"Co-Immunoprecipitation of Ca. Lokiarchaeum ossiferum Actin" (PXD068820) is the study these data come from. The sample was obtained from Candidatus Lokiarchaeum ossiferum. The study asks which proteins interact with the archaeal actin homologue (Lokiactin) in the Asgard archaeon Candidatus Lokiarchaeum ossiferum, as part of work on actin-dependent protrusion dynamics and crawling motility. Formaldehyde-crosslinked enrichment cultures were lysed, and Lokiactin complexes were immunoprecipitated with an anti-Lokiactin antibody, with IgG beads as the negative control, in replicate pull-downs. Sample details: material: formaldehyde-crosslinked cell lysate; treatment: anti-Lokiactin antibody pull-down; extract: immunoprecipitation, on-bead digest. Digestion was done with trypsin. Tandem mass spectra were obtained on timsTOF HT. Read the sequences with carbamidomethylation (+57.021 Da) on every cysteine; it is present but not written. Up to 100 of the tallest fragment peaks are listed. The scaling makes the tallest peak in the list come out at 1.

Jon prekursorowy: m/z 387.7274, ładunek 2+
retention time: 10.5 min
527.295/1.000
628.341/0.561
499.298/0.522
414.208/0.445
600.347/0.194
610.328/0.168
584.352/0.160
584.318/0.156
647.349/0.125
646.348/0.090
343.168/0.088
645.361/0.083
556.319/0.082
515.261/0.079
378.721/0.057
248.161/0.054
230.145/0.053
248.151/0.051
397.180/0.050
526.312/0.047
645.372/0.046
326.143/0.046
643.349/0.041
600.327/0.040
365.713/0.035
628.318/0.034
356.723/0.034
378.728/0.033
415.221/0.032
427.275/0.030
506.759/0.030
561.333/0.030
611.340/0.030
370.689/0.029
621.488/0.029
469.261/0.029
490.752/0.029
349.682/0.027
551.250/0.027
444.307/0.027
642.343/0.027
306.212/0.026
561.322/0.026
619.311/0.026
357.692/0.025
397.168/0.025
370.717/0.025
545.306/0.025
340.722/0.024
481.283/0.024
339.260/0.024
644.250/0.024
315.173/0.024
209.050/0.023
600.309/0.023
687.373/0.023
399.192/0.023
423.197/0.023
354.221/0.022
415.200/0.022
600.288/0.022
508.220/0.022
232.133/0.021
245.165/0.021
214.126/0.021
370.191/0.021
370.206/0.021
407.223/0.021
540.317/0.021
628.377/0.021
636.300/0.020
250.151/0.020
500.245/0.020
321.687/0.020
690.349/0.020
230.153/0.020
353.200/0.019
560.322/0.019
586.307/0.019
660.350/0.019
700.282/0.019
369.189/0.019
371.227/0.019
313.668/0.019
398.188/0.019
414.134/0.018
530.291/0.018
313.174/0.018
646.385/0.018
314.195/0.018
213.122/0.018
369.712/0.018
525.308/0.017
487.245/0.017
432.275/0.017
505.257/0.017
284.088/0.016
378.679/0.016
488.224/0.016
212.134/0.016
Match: GREAITK (0.80)
Annotated peaks: [(248.161, "y2"), (432.275, "y4"), (561.322, "y5"), (214.126, "b2"), (343.168, "b3"), (414.208, "b4"), (527.295, "b5"), (628.341, "b6"), (230.153, "y2-H2O"), (326.143, "b3-NH3"), (397.180, "b4-NH3"), (610.328, "b6-H2O"), (315.173, "a3"), (499.298, "a5"), (600.347, "a6"), (378.721, "p-H2O++"), (415.221, "int. EAIT")]